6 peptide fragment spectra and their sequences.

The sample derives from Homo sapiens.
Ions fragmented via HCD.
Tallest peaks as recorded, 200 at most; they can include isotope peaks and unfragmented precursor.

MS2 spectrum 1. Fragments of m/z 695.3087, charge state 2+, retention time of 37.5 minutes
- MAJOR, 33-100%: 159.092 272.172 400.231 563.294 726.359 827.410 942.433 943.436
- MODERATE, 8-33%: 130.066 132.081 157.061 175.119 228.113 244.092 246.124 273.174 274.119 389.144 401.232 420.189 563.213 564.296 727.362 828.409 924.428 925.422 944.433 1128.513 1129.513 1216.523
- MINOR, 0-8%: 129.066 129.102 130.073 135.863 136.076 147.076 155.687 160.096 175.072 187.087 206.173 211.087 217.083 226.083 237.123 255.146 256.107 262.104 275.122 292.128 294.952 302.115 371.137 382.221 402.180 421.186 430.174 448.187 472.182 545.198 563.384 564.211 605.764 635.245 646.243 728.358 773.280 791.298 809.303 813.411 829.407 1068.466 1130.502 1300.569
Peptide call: SSSWDTYYQPR (confidence 99%)
Fragment assignments:
175.12  y1
272.17  y2
400.23  y3
563.29  y4
726.36  y5
827.41  y6
942.43  y7
1128.51  y8
175.07  b2
262.10  b3
448.19  b4
563.21  b5
255.15  y2-NH3
382.22  y3-H2O
924.43  y7-H2O
157.06  b2-H2O
244.09  b3-H2O
430.17  b4-H2O
545.20  b5-H2O
646.24  b6-H2O
147.08  a2
420.19  a4
217.08  internal DT
246.12  internal SW-CO
256.11  internal SW-H2O
274.12  internal SW
292.13  internal YQ
302.12  internal WD
371.14  internal SWD-H2O
389.14  internal SWD
136.08  imm(Y)
159.09  imm(W)
160.10  imm(W)+i
273.17  y2+i
275.12  internal SW+i
401.23  y3+i
564.21  b5+i
564.30  y4+i
727.36  y5+i
828.41  y6+i
829.41  y6+2i
943.44  y7+i
944.43  y7+2i
1129.51  y8+i

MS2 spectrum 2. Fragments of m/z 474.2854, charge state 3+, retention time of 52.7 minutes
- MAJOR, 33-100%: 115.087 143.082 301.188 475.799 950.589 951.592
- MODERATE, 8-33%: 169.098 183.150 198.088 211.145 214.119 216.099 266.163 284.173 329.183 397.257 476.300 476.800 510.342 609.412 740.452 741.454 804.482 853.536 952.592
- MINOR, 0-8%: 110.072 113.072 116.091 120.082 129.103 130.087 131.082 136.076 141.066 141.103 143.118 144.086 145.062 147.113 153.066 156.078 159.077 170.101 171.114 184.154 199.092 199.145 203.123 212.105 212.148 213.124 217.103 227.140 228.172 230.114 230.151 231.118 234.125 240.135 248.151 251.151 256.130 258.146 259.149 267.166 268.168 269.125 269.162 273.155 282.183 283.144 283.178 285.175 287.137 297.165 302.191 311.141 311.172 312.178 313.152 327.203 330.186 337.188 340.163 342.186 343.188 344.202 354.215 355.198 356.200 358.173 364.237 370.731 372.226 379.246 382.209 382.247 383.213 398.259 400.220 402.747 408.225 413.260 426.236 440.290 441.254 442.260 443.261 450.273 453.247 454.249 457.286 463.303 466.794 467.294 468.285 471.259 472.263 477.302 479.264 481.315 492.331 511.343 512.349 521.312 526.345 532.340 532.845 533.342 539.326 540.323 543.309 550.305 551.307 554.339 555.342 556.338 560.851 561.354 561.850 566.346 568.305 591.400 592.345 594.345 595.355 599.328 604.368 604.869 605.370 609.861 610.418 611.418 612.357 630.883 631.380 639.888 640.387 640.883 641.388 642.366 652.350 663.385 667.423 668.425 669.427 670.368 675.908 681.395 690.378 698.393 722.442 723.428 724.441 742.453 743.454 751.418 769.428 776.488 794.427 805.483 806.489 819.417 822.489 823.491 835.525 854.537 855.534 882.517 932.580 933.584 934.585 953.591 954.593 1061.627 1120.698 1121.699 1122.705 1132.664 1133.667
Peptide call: AAASGLPLMVIIHK (confidence 99%)
Fragment assignments:
147.11  y1
284.17  y2
397.26  y3
510.34  y4
609.41  y5
740.45  y6
370.73  y6^2
853.54  y7
950.59  y8
532.34  y9^2
1120.70  y10
560.85  y10^2
604.37  y11^2
639.89  y12^2
143.08  b2
214.12  b3
358.17  b5
471.26  b6
681.40  b8
129.10  y1-H2O
130.09  y1-NH3
266.16  y2-H2O
379.25  y3-H2O
492.33  y4-H2O
723.43  y6-NH3
630.88  y12-H2O^2
283.14  b4-H2O
340.16  b5-H2O
453.25  b6-H2O
550.31  b7-H2O
663.39  b8-H2O
794.43  b9-H2O
115.09  a2
443.26  a6
468.29  p-H2O^3
131.08  internal AS-CO
141.07  internal AS-H2O
143.12  internal GL-CO
145.06  internal SG
159.08  internal AS
171.11  internal GL
183.15  internal LP-CO
198.09  internal ASG-H2O
203.12  internal MV-CO
211.15  internal LP
212.11  internal AAS-H2O
216.10  internal ASG
230.11  internal AAS
231.12  internal MV
240.14  internal SGL-H2O
251.15  internal IH
258.15  internal SGL
268.17  internal GLP
287.14  internal AASG
329.18  internal ASGL
342.19  internal PLM
344.20  internal LMV
355.20  internal SGLP
364.24  internal IIH
441.25  internal PLMV
457.29  internal LMVI
463.30  internal VIIH
554.34  internal PLMVI
667.42  internal PLMVII
110.07  imm(H)
116.09  a2+i
144.09  b2+i
184.15  internal LP-CO+i
199.09  internal ASG-H2O+i
212.15  internal LP+i
217.10  internal ASG+i
259.15  internal SGL+i
267.17  y2-H2O+i
285.18  y2+i
330.19  internal ASGL+i
343.19  internal PLM+i
356.20  internal SGLP+i
398.26  y3+i
442.26  internal PLMV+i
454.25  b6-H2O+i
472.26  b6+i
511.34  y4+i
512.35  y4+2i
532.85  y9^2+i
533.34  y9^2+2i
551.31  b7-H2O+i
555.34  internal PLMVI+i
561.35  y10^2+i
561.85  y10^2+2i
604.87  y11^2+i
605.37  y11^2+2i
610.42  y5+i
611.42  y5+2i
631.38  y12-H2O^2+i
640.39  y12^2+i
668.43  internal PLMVII+i
669.43  internal PLMVII+2i
741.45  y6+i
742.45  y6+2i
743.45  y6+3i
854.54  y7+i
855.53  y7+2i
951.59  y8+i
952.59  y8+2i
953.59  y8+3i
1121.70  y10+i
1122.71  y10+2i

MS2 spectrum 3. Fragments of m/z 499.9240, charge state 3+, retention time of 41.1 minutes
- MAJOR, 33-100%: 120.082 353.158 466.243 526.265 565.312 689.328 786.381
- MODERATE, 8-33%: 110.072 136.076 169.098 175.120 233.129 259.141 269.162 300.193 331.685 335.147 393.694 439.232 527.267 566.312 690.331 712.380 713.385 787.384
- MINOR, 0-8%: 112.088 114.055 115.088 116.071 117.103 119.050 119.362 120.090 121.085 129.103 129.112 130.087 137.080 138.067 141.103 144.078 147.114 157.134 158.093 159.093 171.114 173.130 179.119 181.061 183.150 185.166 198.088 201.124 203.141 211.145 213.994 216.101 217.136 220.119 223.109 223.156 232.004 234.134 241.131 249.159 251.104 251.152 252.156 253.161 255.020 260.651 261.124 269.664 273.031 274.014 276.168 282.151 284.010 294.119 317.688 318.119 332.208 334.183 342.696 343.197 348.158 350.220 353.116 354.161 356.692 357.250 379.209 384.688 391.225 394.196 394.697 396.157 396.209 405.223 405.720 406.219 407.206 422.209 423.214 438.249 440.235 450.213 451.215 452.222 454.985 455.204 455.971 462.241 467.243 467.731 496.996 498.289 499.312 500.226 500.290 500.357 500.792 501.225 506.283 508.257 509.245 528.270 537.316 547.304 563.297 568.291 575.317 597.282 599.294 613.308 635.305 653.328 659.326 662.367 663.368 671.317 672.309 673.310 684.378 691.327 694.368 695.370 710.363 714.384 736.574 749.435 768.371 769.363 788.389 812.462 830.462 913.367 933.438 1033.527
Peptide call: SQHIVFPYSYTR (confidence 99%)
Fragment assignments:
175.12  y1
276.17  y2
439.23  y3
220.12  y3^2
526.27  y4
689.33  y5
786.38  y6
393.69  y6^2
216.10  b2
353.16  b3
466.24  b4
565.31  b5
712.38  b6
356.69  b6^2
405.22  b7^2
158.09  y1-NH3
259.14  y2-NH3
422.21  y3-NH3
508.26  y4-H2O
671.32  y5-H2O
768.37  y6-H2O
384.69  y6-H2O^2
198.09  b2-H2O
335.15  b3-H2O
547.30  b5-H2O
694.37  b6-H2O
438.25  a4
537.32  a5
223.11  internal YS-CO
223.16  internal HI-CO
233.13  internal PY-CO
251.10  internal YS
251.15  internal HI
261.12  internal PY
348.16  internal PYS
350.22  internal HIV
379.21  internal QHI
110.07  imm(H)
112.09  imm(R-NH3)
120.08  imm(F)
136.08  imm(Y)
121.09  imm(F)+i
137.08  imm(Y)+i
234.13  internal PY-CO+i
252.16  internal HI+i
354.16  b3+i
394.20  y6^2+i
394.70  y6^2+2i
423.21  y3-NH3+i
440.24  y3+i
467.24  b4+i
527.27  y4+i
528.27  y4+2i
566.31  b5+i
690.33  y5+i
695.37  b6-H2O+i
713.39  b6+i
714.38  b6+2i
787.38  y6+i
788.39  y6+2i

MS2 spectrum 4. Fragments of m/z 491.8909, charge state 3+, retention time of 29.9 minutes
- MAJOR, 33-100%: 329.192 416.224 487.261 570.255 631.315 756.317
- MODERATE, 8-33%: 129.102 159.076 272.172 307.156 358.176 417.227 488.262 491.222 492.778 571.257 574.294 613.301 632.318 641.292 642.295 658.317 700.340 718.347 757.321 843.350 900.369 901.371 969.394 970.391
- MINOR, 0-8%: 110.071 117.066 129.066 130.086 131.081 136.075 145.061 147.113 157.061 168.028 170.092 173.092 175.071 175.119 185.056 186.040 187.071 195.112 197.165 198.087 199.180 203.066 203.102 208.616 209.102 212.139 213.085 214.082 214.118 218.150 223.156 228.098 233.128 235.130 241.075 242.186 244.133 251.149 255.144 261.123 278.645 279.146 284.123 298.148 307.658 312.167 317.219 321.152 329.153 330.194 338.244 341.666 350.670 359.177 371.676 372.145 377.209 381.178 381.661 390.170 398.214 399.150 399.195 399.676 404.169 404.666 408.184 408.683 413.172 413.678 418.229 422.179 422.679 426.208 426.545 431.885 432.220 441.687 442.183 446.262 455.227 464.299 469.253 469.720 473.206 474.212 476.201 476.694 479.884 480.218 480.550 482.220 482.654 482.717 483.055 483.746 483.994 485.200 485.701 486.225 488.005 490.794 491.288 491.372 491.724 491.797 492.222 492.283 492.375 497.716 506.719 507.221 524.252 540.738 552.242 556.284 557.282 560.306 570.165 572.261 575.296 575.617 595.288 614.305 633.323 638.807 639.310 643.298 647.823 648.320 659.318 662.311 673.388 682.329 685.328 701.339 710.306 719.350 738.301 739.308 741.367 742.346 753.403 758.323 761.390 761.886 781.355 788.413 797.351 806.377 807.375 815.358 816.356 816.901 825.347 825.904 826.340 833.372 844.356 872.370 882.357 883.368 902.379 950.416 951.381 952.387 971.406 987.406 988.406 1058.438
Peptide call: PPYPDADSGSASGPR (confidence 99%)
Fragment assignments:
175.12  y1
272.17  y2
329.19  y3
416.22  y4
208.62  y4^2
487.26  y5
244.13  y5^2
574.29  y6
631.32  y7
718.35  y8
833.37  y9
195.11  b2
358.18  b3
455.23  b4
570.26  b5
641.29  b6
756.32  b7
843.35  b8
900.37  b9
987.41  b10
1058.44  b11
255.14  y2-NH3
312.17  y3-NH3
398.21  y4-H2O
399.20  y4-NH3
469.25  y5-H2O
235.13  y5-H2O^2
556.28  y6-H2O
278.65  y6-H2O^2
613.30  y7-H2O
307.16  y7-H2O^2
700.34  y8-H2O
350.67  y8-H2O^2
815.36  y9-H2O
408.18  y9-H2O^2
552.24  b5-H2O
738.30  b7-H2O
825.35  b8-H2O
882.36  b9-H2O
969.39  b10-H2O
117.07  internal SG-CO
131.08  internal SA-CO
145.06  internal SG
159.08  internal SA
175.07  internal DS-CO
185.06  internal DS-H2O
187.07  internal DA
203.07  internal DS
213.09  internal PD
233.13  internal PY-CO
261.12  internal PY
284.12  internal PDA
399.15  internal PDAD
473.21  internal PYPD
136.08  imm(Y)
279.15  y6-H2O^2+i
307.66  y7-H2O^2+i
330.19  y3+i
359.18  b3+i
408.68  y9-H2O^2+i
417.23  y4+i
418.23  y4+2i
474.21  internal PYPD+i
488.26  y5+i
571.26  b5+i
572.26  b5+2i
575.30  y6+i
614.31  y7-H2O+i
632.32  y7+i
633.32  y7+2i
642.30  b6+i
643.30  b6+2i
701.34  y8-H2O+i
719.35  y8+i
739.31  b7-H2O+i
757.32  b7+i
758.32  b7+2i
816.36  y9-H2O+i
844.36  b8+i
883.37  b9-H2O+i
901.37  b9+i
902.38  b9+2i
970.39  b10-H2O+i
988.41  b10+i

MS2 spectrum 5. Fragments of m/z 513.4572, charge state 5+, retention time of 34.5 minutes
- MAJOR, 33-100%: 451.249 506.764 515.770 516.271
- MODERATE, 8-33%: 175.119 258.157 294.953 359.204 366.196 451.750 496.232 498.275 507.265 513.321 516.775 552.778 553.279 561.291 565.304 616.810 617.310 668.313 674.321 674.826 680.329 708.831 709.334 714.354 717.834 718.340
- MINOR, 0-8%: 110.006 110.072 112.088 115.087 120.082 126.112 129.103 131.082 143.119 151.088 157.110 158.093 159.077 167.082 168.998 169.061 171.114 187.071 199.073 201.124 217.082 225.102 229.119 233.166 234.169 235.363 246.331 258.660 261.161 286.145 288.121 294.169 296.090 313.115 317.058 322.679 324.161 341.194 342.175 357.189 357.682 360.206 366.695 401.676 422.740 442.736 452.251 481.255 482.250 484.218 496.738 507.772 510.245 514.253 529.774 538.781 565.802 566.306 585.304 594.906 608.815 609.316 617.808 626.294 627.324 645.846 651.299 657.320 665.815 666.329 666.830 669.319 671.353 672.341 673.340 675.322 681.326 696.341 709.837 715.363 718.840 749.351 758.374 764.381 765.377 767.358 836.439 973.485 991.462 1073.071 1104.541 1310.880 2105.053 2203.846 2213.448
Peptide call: SAESHRPPELQDSVEGLSERPSR (confidence 99%)
Fragment assignments:
175.12  y1
359.20  y3
258.16  y4^2
322.68  y5^2
366.20  y6^2
422.74  y7^2
451.25  y8^2
515.77  y9^2
565.30  y10^2
608.82  y11^2
666.33  y12^2
159.08  b2
288.12  b3
668.31  b6
991.46  b9
496.23  b9^2
1104.54  b10
552.78  b10^2
616.81  b11^2
674.32  b12^2
717.83  b13^2
157.11  y1-H2O
158.09  y1-NH3
341.19  y3-H2O
342.18  y3-NH3
498.28  y4-NH3
627.32  y5-NH3
714.35  y6-NH3
357.19  y6-H2O^2
357.68  y6-NH3^2
442.74  y8-NH3^2
506.76  y9-H2O^2
665.82  b12-NH3^2
708.83  b13-H2O^2
758.37  b14-H2O^2
131.08  a2
143.12  internal GL-CO
169.06  internal EG-H2O
171.11  internal GL
187.07  internal EG
199.07  internal ES-H2O
201.12  internal LS
217.08  internal ES
229.12  internal VE
294.17  internal HR
510.25  internal ESHR
680.33  internal PPELQD
110.07  imm(H)
112.09  imm(R-NH3)
258.66  y4^2+i
360.21  y3+i
366.70  y6^2+i
451.75  y8^2+i
452.25  y8^2+2i
496.74  b9^2+i
507.27  y9-H2O^2+i
516.27  y9^2+i
516.78  y9^2+2i
553.28  b10^2+i
565.80  y10^2+i
566.31  y10^2+2i
609.32  y11^2+i
617.31  b11^2+i
617.81  b11^2+2i
666.83  y12^2+i
669.32  b6+i
674.83  b12^2+i
675.32  b12^2+2i
681.33  internal PPELQD+i
709.33  b13-H2O^2+i
709.84  b13-H2O^2+2i
715.36  y6-NH3+i
718.34  b13^2+i
718.84  b13^2+2i

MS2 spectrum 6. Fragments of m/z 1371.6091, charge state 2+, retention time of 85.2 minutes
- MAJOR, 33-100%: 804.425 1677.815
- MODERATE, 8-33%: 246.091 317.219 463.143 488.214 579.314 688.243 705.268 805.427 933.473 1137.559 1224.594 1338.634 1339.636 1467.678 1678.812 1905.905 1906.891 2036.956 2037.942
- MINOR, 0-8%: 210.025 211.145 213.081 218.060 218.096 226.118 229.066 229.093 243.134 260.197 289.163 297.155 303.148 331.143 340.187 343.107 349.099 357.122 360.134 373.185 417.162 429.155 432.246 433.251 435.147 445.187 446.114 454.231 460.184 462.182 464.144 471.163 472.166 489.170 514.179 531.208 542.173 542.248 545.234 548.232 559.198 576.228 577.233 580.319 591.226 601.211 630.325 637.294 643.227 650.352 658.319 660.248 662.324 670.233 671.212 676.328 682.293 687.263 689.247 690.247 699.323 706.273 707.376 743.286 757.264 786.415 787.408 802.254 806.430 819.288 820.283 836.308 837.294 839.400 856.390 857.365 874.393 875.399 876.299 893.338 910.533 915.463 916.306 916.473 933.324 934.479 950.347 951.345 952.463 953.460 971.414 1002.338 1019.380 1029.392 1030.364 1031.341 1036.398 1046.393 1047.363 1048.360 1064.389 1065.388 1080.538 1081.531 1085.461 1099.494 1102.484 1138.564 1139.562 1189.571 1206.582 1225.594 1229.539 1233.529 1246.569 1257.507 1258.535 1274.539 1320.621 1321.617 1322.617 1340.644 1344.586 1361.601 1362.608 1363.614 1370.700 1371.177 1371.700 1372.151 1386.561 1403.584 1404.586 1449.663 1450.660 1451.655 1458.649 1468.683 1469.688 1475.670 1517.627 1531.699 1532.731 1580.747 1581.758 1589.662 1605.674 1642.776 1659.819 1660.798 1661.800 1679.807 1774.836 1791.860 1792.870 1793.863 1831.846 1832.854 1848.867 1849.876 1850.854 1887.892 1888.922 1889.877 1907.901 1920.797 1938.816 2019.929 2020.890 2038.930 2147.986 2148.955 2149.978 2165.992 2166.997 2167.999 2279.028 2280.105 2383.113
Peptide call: (+42.01)-M(+15.99)NC(+57.02)IEMGGNPLENSGFEPGAFDGLK (confidence 90%)
Fragment assignments:
260.20  y2
317.22  y3
432.25  y4
579.31  y5
650.35  y6
707.38  y7
804.43  y8
933.47  y9
1080.54  y10
1137.56  y11
1224.59  y12
1338.63  y13
1467.68  y14
1580.75  y15
1677.82  y16
1791.86  y17
1848.87  y18
1905.91  y19
2036.96  y20
2165.99  y21
837.29  b6
786.42  y8-H2O
787.41  y8-NH3
915.46  y9-H2O
1206.58  y12-H2O
1320.62  y13-H2O
1321.62  y13-NH3
1449.66  y14-H2O
1450.66  y14-NH3
1659.82  y16-H2O
1660.80  y16-NH3
1774.84  y17-NH3
1831.85  y18-NH3
1887.89  y19-H2O
2019.93  y20-NH3
2147.99  y21-H2O
2148.96  y21-NH3
446.11  b3-H2O
559.20  b4-H2O
688.24  b5-H2O
819.29  b6-H2O
876.30  b7-H2O
933.32  b8-H2O
1047.36  b9-H2O
1257.51  b11-H2O
1386.56  b12-H2O
211.15  internal PL
226.12  internal PGA
229.09  internal GGN
243.13  internal IE
246.09  internal MGG
340.19  internal PLE
360.13  internal MGGN
373.19  internal PGAF
454.23  internal NPLE
488.21  internal PGAFD
545.23  internal PGAFDG
433.25  y4+i
580.32  y5+i
689.25  b5-H2O+i
690.25  b5-H2O+2i
805.43  y8+i
806.43  y8+2i
916.47  y9-H2O+i
934.48  y9+i
1048.36  b9-H2O+i
1138.56  y11+i
1139.56  y11+2i
1225.59  y12+i
1322.62  y13-NH3+i
1339.64  y13+i
1340.64  y13+2i
1451.66  y14-NH3+i
1468.68  y14+i
1469.69  y14+2i
1581.76  y15+i
1661.80  y16-NH3+i
1678.81  y16+i
1679.81  y16+2i
1792.87  y17+i
1793.86  y17+2i
1832.85  y18-NH3+i
1849.88  y18+i
2037.94  y20+i
2038.93  y20+2i
2167.00  y21+i
2168.00  y21+2i